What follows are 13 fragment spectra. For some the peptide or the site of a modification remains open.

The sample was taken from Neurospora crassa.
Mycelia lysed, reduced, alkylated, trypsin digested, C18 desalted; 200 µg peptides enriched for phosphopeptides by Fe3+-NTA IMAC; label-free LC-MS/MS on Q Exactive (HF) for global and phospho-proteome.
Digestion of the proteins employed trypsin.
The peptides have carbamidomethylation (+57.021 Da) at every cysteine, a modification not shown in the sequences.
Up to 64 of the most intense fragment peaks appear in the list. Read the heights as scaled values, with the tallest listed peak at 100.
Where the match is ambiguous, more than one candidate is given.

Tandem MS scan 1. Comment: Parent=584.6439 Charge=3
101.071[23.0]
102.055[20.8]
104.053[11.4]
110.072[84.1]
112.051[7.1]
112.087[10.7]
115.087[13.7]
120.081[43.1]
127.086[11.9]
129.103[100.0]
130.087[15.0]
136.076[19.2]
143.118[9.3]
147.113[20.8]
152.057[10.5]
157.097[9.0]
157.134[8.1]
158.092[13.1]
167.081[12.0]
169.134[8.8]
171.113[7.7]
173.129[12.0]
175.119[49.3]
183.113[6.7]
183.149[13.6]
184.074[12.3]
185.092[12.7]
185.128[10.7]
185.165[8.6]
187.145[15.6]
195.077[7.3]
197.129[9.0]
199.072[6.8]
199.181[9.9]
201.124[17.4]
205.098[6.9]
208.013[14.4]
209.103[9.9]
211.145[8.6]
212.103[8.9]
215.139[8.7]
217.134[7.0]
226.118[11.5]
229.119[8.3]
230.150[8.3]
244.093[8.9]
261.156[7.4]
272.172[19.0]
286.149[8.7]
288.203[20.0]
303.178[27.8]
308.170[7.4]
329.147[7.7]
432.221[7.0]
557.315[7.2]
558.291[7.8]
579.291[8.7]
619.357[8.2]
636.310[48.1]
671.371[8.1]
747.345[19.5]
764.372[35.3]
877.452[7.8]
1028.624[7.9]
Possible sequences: {"TKQEALTTLQGFEQR isolated at M+2": "almost certain"}
Monoisotopic mass: 1748.9057 Da; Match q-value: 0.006; Observed mass: 1750.910 Da (M+2 peak)
Annotated peaks:
- immonium Q, 101.071
- immonium E, 102.055
- immonium R-NH3, 112.087
- immonium F, 120.081
- y1-NH3, 158.092
- y1, 175.119
- b2, 230.150
- y2-NH3, 286.149
- y2, 303.178
- int QEA, 329.147
- y3, 432.221
- b5, 558.291
- y4, 579.291
- y5, 636.310
- b6, 671.371
- y6-NH3, 747.345
- y6, 764.372
- y7, 877.452

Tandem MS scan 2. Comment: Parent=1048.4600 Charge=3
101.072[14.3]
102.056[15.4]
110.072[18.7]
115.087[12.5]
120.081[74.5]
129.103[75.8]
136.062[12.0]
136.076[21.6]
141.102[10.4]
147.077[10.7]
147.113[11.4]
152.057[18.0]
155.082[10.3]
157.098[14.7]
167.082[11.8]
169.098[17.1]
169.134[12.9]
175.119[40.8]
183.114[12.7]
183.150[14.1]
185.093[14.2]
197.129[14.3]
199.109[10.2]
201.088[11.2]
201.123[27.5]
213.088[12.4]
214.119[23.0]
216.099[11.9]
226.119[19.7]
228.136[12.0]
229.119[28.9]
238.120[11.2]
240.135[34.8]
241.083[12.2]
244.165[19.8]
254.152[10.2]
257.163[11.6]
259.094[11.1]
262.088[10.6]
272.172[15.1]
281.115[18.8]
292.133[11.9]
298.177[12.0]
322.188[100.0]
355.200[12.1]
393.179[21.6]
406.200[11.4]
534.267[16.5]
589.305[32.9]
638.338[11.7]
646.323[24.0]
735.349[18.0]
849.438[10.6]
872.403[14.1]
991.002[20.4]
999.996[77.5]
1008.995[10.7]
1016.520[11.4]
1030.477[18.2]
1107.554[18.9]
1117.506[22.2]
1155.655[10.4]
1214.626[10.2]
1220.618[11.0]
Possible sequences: {"GVGASTSSLNLLDDDNAS(ph)DISGTHSNPDFR isolated at M+1": "less likely", "GVGAS(ph)TSSLNLLDDDNASDISGTHSNPDFR isolated at M+1": "less likely", "GVGASTS(ph)SLNLLDDDNASDISGTHSNPDFR isolated at M+1": "less likely", "GVGAST(ph)SSLNLLDDDNASDISGTHSNPDFR isolated at M+1": "less likely"}
Observed mass: 3142.358 Da (M+1 peak)
Annotated peaks (first sequence):
- immonium H, 110.072
- immonium F, 120.081
- a2, 129.103
- b2, 157.098
- y1, 175.119
- b3, 214.119
- int GAS, 216.099
- int VGA, 228.136
- y2, 322.188
- y4, 534.267
- y6, 735.349
- y7, 872.403
- y9, 1030.477
- y10, 1117.506

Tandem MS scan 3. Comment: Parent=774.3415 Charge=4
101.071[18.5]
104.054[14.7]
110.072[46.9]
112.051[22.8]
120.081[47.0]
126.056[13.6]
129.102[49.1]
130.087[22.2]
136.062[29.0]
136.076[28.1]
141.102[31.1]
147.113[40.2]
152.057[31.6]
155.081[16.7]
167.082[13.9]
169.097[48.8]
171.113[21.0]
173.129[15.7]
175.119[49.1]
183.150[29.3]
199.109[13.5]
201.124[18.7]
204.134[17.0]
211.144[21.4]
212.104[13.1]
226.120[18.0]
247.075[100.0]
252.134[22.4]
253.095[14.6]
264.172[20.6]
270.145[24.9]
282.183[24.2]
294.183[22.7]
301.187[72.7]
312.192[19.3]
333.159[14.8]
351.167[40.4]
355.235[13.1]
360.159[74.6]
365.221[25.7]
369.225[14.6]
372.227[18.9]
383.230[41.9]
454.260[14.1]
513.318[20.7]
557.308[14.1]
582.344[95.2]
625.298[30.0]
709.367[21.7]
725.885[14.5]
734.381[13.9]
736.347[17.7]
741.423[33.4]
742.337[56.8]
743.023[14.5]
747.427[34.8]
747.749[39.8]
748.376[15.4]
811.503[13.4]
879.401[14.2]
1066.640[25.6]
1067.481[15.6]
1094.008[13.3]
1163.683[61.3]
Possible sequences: {"MDIVPPSS(ph)PPRPGQVDDADTEHDGQAPGK isolated at M+1": "more likely than not", "MDIVPPS(ph)SPPRPGQVDDADTEHDGQAPGK isolated at M+1": "less likely"}
Observed mass: 3093.337 Da (M+1 peak)
Annotated peaks (first sequence):
- immonium Q, 101.071
- immonium M, 104.054
- immonium H, 110.072
- y1-H2O, 129.102
- y1-NH3, 130.087
- y1, 147.113
- y2, 204.134
- int APG, 226.120
- b2, 247.075
- int VPP, 294.183
- y3, 301.187
- b3, 360.159
- y4, 372.227
- y6, 557.308
- y21++, 1094.008

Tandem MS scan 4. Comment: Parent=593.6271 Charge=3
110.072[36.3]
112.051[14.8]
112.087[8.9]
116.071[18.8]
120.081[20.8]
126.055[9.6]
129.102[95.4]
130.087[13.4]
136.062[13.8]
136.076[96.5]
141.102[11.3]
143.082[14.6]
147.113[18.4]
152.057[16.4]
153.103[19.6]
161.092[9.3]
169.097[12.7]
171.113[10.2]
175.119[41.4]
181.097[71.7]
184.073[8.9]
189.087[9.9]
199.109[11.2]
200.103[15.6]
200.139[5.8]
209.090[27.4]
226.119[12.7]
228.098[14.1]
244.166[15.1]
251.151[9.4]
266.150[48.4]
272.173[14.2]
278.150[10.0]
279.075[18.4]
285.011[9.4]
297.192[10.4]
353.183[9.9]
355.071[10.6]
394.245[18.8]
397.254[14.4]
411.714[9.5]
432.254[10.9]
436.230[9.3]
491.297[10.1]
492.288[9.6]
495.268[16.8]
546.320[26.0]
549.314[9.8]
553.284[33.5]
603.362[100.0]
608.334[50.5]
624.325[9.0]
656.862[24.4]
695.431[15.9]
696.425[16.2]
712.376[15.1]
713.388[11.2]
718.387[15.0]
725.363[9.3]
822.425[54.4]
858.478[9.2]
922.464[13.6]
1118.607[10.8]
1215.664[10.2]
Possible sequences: {"STPT(ph)PPPAKPTAPSHGR": "more likely than not", "ST(ph)PTPPPAKPTAPSHGR": "less likely", "S(ph)TPTPPPAKPTAPSHGR": "less likely"}
Observed mass: 1777.859 Da
Annotated peaks (first sequence):
- immonium H, 110.072
- immonium R-NH3, 112.087
- a2, 161.092
- y1, 175.119
- b2, 189.087
- int PPA, 266.150
- int PAK, 297.192
- int PPAK, 394.245
- y8++, 411.714
- int PPPAK, 491.297
- y5, 553.284
- y12++, 608.334
- y6, 624.325
- y13++, 656.862
- y7, 725.363
- y8, 822.425
- y11, 1118.607
- y12, 1215.664

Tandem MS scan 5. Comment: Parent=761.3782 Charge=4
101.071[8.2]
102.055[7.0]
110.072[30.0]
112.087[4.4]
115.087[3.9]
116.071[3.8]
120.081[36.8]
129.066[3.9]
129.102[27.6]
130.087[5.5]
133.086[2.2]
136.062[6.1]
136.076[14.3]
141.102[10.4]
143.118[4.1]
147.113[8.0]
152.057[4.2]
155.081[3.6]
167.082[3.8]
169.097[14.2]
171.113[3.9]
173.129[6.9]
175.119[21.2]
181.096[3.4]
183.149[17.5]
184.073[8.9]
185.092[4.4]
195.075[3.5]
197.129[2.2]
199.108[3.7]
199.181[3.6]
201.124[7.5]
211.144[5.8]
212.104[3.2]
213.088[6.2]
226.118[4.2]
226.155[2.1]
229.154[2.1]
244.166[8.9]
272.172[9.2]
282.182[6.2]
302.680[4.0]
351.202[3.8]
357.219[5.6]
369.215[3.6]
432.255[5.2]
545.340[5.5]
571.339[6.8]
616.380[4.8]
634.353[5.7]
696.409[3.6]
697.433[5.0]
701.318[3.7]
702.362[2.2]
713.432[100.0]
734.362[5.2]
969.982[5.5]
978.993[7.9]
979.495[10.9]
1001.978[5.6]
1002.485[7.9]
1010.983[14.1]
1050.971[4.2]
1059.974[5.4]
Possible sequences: {"EM(ox)QQTSRPLSHRPSVS(ph)SNPIPALSVAR isolated at M+1": "less likely", "EM(ox)QQTSRPLSHRPS(ph)VSSNPIPALSVAR isolated at M+1": "less likely", "EM(ox)QQTSRPLSHRPSVSS(ph)NPIPALSVAR isolated at M+1": "less likely"}
Observed mass: 3041.484 Da (M+1 peak)
Annotated peaks (first sequence):
- immonium Q, 101.071
- a1, 102.055
- immonium H, 110.072
- immonium R-NH3, 112.087
- y1, 175.119
- b2-CH4SO, 213.088
- int IPA, 282.182
- y7++, 357.219
- int PALS, 369.215
- y4, 432.255
- y5, 545.340
- y6, 616.380
- y7-NH3, 696.409
- y7, 713.432
- b12++, 734.362
- b18-H3PO4++, 1010.983
- b18-H2O++, 1050.971
- b18++, 1059.974

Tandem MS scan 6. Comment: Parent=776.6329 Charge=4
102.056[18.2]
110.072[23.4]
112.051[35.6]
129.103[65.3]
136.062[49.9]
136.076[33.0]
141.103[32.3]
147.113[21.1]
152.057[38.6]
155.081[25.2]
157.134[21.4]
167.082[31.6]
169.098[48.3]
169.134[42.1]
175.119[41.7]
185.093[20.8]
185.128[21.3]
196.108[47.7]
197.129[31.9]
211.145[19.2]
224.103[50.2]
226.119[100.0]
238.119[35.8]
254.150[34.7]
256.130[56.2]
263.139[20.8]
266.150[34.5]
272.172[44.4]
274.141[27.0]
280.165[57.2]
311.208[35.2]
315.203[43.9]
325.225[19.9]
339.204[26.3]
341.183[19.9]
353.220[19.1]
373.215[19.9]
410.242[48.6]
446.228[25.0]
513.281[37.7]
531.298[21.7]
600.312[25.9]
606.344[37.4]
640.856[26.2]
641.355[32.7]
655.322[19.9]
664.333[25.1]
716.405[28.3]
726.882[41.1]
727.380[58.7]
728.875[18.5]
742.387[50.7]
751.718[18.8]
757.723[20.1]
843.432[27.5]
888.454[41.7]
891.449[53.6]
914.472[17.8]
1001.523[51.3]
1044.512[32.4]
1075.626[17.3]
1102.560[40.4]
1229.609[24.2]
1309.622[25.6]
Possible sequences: {"ASSPAPGAIPPAPVS(ph)PTSKPSYAPGHSPPGSR isolated at M+1": "less likely", "ASS(ph)PAPGAIPPAPVSPTSKPSYAPGHSPPGSR isolated at M+1": "less likely"}
Observed mass: 3102.502 Da (M+1 peak)
Annotated peaks (first sequence):
- immonium H, 110.072
- immonium Y, 136.076
- y1, 175.119
- y9++, 446.228
- y5, 513.281
- y6, 600.312
- y13++, 655.322
- y9, 891.449

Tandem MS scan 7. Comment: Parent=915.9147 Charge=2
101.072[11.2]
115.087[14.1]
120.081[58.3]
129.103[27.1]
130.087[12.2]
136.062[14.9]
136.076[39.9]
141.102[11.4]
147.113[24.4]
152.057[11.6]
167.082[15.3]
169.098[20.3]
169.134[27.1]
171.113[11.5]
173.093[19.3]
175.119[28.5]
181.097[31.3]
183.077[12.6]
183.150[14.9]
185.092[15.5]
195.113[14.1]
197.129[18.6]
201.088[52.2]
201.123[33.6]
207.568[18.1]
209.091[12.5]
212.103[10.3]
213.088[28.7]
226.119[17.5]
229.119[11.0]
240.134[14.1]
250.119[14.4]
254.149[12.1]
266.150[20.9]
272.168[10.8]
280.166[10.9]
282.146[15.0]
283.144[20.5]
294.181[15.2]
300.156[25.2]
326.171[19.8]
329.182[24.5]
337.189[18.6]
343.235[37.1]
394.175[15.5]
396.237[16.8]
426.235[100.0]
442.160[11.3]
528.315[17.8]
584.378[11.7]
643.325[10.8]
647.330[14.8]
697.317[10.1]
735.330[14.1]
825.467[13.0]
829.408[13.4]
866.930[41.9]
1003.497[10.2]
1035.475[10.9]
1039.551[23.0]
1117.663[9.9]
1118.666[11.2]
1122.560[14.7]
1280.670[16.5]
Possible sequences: {"EAVFYT(ph)PIDADGQPVK isolated at M+1": "more likely than not"}
Observed mass: 1829.815 Da (M+1 peak)
Annotated peaks:
- immonium Q, 101.072
- immonium F, 120.081
- y1-H2O, 129.103
- y1-NH3, 130.087
- immonium Y, 136.076
- y1, 147.113
- a2, 173.093
- b2-H2O, 183.077
- b2, 201.088
- b3-H2O, 282.146
- b3, 300.156
- int PID, 326.171
- y3, 343.235
- y5, 528.315
- y12-H3PO4++, 643.325
- y8, 829.408
- y10, 1039.551

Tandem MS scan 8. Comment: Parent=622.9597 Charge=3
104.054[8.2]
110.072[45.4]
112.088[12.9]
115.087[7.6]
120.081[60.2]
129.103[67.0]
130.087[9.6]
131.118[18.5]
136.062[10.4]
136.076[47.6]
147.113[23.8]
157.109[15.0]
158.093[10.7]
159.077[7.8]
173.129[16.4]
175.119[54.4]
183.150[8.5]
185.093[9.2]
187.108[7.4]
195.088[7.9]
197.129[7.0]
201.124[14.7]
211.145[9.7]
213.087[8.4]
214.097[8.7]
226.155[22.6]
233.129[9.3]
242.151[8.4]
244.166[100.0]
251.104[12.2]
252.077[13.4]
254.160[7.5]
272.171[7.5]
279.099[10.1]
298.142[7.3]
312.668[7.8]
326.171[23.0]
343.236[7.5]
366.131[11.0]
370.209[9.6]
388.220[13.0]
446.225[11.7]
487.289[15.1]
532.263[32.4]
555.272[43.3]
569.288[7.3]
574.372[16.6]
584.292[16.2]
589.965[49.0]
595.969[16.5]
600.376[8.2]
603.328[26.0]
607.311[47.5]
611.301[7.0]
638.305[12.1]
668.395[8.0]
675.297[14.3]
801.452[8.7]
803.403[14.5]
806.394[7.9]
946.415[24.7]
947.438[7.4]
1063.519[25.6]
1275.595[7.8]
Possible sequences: {"RPSMT(ph)PPRMEPPYAR isolated at M+1": "more likely than not", "RPS(ph)MTPPRMEPPYAR isolated at M+1": "less likely"}
Observed mass: 1865.857 Da (M+1 peak)
Annotated peaks (first sequence):
- immonium M, 104.054
- immonium R-NH3, 112.088
- immonium Y, 136.076
- y1-H2O, 157.109
- y1-NH3, 158.093
- y1, 175.119
- b2, 254.160
- b5-H3PO4, 555.272
- precursor-H3PO4+++, 589.965
- y5, 603.328
- y10++, 607.311
- int PPRME, 611.301
- y14-H3PO4++, 806.394

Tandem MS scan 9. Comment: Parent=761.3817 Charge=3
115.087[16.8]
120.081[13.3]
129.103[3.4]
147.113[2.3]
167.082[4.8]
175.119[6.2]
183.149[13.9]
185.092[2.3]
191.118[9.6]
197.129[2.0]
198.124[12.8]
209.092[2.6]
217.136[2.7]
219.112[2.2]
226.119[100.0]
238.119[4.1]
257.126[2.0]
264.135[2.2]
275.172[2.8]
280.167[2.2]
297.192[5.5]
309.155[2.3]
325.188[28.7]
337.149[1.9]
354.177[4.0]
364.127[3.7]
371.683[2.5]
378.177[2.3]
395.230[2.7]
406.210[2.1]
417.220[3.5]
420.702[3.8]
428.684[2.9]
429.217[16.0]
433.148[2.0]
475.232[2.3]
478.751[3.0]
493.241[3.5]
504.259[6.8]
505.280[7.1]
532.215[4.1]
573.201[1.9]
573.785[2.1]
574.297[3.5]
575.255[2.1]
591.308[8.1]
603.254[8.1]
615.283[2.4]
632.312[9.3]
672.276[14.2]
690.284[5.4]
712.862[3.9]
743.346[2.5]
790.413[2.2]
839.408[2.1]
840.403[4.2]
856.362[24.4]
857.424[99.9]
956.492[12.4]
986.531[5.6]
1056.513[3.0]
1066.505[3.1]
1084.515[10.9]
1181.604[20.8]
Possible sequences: no peptide assigned
Observed mass: 2281.123 Da

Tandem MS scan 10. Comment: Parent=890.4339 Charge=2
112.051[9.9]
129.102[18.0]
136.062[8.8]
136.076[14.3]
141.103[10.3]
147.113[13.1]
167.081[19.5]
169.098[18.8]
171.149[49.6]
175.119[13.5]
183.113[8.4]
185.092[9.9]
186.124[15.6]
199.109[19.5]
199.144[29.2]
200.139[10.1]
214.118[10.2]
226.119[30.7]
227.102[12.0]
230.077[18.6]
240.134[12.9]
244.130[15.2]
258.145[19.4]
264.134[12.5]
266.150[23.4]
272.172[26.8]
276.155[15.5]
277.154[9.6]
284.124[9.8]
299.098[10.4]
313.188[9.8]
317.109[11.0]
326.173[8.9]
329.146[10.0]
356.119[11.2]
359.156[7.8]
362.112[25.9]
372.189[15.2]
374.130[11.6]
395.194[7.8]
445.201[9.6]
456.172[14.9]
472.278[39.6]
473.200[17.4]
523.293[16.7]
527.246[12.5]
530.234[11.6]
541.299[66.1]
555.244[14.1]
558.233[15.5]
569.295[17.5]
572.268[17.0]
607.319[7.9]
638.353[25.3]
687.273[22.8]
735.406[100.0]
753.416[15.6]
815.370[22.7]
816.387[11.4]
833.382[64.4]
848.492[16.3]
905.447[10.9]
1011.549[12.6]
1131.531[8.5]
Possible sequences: {"VVNDSGVYLPPS(ph)PVEK": "almost certain"}
Monoisotopic mass: 1778.8492 Da; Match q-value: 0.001; Observed mass: 1778.853 Da
Annotated peaks:
- y1-H2O, 129.102
- immonium Y, 136.076
- y1, 147.113
- a2, 171.149
- int VN-CO, 186.124
- b2, 199.144
- int VN, 214.118
- int SGV-H2O, 226.119
- int ND, 230.077
- int SGV, 244.130
- y2-H2O, 258.145
- y2, 276.155
- int YL, 277.154
- int NDS-H2O, 299.098
- b3, 313.188
- int NDS, 317.109
- int PVE, 326.173
- int VND, 329.146
- int DSGV, 359.156
- int PPS(ph), 362.112
- int NDSG, 374.130
- y4, 472.278
- y5-H3PO4, 541.299
- b6-NH3, 555.244
- int PPS(ph)PV, 558.233
- b6, 572.268
- y6-H3PO4, 638.353
- int PPS(ph)PVE, 687.273
- y7-H3PO4, 735.406
- y7-H2O, 815.370
- b8-H2O, 816.387
- y7, 833.382
- y8-H3PO4, 848.492
- y9-H3PO4, 1011.549

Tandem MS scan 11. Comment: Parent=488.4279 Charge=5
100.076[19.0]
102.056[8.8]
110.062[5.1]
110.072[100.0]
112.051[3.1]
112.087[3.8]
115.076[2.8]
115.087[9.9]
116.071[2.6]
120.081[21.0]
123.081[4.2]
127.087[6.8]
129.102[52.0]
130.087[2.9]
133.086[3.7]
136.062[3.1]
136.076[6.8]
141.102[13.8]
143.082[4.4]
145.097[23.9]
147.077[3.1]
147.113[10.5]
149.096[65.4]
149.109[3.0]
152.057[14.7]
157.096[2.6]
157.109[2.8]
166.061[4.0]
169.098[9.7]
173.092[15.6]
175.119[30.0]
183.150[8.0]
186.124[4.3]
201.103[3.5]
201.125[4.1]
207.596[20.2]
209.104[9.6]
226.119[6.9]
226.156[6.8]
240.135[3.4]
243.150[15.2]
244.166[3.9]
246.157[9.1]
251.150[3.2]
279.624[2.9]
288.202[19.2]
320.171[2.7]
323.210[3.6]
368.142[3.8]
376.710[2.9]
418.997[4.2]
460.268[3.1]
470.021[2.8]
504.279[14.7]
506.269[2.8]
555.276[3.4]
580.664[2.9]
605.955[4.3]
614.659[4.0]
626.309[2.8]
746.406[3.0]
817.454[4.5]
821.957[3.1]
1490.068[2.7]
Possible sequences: {"ATPASLHGEEHT(ph)NGHANKSELR isolated at M+2": "about even", "ATPAS(ph)LHGEEHTNGHANKSELR isolated at M+2": "about even"}
Observed mass: 2437.103 Da (M+2 peak)
Annotated peaks (first sequence):
- immonium E, 102.056
- immonium H, 110.072
- immonium R-NH3, 112.087
- a2, 145.097
- y1-H2O, 157.109
- b2, 173.092
- y1, 175.119
- y2, 288.202
- y4, 504.279
- y9++, 506.269
- y6, 746.406
- y7, 817.454

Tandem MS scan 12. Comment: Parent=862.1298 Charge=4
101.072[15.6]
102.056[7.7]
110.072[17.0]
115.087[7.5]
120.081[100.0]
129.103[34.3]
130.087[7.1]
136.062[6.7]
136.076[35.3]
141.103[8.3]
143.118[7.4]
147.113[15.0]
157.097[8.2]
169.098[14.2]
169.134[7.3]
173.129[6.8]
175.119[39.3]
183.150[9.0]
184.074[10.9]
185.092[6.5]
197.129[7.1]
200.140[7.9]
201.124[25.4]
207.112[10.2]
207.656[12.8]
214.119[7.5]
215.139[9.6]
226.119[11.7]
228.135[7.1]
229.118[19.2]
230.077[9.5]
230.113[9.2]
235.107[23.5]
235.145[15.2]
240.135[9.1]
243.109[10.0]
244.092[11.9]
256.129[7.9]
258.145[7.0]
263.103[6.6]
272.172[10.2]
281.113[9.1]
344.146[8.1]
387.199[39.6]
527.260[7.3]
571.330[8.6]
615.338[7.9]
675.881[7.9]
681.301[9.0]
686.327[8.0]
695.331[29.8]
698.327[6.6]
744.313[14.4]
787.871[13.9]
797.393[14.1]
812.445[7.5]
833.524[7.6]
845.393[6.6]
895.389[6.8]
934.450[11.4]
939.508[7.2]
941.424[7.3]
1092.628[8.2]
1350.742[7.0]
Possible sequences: {"GGQQNNVENLLDIDFDGGAPASAEHGGGVGT(ph)PDR isolated at M+1": "highly likely"}
Monoisotopic mass: 3443.5015 Da; Observed mass: 3444.490 Da (M+1 peak)
Annotated peaks:
- immonium Q, 101.072
- immonium E, 102.056
- immonium H, 110.072
- immonium F, 120.081
- y1, 175.119
- int GGV, 214.119
- int GAP, 226.119
- int DGG, 230.077
- int ASA, 230.113
- int APA, 240.135
- b3, 243.109
- int PAS, 256.129
- int DID, 344.146
- y3, 387.199
- y5-H3PO4, 527.260
- b7-NH3, 681.301
- y15-H3PO4++, 695.331
- b7, 698.327
- y15++, 744.313
- y18-H3PO4++, 787.871
- y9-H3PO4, 797.393
- y19-H3PO4++, 845.393
- y10-H3PO4, 934.450
- b9, 941.424

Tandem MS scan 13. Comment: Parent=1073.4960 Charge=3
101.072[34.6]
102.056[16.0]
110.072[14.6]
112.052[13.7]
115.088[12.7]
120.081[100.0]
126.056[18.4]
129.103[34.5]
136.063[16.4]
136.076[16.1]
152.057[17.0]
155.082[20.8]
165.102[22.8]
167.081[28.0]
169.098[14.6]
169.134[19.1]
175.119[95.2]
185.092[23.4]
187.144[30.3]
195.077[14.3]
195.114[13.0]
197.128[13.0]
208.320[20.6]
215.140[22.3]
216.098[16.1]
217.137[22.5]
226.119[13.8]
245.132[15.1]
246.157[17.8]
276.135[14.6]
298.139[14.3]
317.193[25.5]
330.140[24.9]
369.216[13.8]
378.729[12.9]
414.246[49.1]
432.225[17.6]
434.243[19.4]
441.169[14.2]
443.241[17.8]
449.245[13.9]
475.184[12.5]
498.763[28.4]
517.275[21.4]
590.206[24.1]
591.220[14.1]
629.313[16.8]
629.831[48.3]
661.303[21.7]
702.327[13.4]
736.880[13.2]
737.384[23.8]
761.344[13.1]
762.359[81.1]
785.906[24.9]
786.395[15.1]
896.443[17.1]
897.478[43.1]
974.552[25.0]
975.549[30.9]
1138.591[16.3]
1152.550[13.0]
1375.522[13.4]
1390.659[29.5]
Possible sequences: {"LMQSNQIPGLTTEESVPS(ph)PLHDPNMSSAR isolated at M+2": "more likely than not"}
Observed mass: 3217.466 Da (M+2 peak)
Annotated peaks:
- immonium Q, 101.072
- immonium E, 102.056
- immonium H, 110.072
- y1, 175.119
- a2, 217.137
- b2, 245.132
- y2, 246.157
- y5++, 276.135
- int QSN, 330.140
- int PGLT, 369.216
- b6, 702.327
- y7, 762.359
- y22-H3PO4++, 1152.550
- y13-H3PO4, 1390.659